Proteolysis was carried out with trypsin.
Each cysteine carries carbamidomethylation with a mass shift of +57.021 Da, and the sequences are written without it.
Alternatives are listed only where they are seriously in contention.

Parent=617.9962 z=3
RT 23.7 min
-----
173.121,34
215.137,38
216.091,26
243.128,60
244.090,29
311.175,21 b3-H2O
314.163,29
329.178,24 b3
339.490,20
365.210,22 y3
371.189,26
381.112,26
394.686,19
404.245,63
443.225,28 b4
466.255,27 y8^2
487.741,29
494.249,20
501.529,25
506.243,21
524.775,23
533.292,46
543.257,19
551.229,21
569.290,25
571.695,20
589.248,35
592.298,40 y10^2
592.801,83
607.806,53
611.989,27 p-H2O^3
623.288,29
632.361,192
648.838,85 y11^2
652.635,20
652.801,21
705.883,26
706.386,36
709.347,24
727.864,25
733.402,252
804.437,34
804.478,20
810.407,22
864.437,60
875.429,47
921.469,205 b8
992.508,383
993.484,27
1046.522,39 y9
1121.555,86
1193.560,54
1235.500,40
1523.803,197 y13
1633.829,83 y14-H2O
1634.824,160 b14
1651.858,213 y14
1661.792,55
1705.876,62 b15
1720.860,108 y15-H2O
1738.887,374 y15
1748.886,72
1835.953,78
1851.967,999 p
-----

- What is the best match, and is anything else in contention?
  LSQNLLHDNQRPAFAK (99%)

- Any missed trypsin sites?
  No missed cleavages.

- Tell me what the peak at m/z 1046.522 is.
  Ion: y9. m/z: 1046.522. Corresponds to the last 9 residues (DNQRPAFAK), charge 1+.